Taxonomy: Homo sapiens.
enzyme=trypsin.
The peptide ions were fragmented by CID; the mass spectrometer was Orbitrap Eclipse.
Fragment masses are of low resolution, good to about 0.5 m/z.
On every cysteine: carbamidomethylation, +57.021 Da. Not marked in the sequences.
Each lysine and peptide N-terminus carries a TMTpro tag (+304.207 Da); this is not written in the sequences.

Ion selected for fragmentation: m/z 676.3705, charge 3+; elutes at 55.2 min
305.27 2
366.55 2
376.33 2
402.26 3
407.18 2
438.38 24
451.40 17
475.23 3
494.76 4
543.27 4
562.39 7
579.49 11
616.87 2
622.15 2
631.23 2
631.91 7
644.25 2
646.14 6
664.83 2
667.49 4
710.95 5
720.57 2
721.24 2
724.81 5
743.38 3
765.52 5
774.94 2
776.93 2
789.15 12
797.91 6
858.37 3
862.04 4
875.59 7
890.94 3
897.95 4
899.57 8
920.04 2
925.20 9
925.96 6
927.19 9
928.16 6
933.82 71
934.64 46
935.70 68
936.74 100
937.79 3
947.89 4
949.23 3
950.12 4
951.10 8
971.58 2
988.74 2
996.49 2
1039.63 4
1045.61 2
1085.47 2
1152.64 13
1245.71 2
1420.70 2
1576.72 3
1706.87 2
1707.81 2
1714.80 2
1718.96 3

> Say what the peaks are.
y1 +K (451.40) | y2 +Q (579.49) | y3 +W (765.52) | y6 +GGC (1039.63) | y7 +L (1152.64) | y10^2 +RED (776.93) | b1 +A (376.33) | b5 (875.59) | b5^2 (438.38) | b6 +L (988.74) | b6^2 (494.76) | b7 +G (1045.61) | b9^2 +GC (631.91) | b10^2 +W (724.81) | b11^2 +Q (789.15) | y2-17 (562.39) | b6-17 (971.58) | b9-17 (1245.71)

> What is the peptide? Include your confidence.
AVREDLGGCWQK 99%

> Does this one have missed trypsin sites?
It contains 1, located after R3.

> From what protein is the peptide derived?
Coiled-coil domain-containing protein 85B (CCDC85B, Q15834), residues 108 to 119.

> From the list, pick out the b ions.
b1, b5, b6, b7, b9, b10 and b11.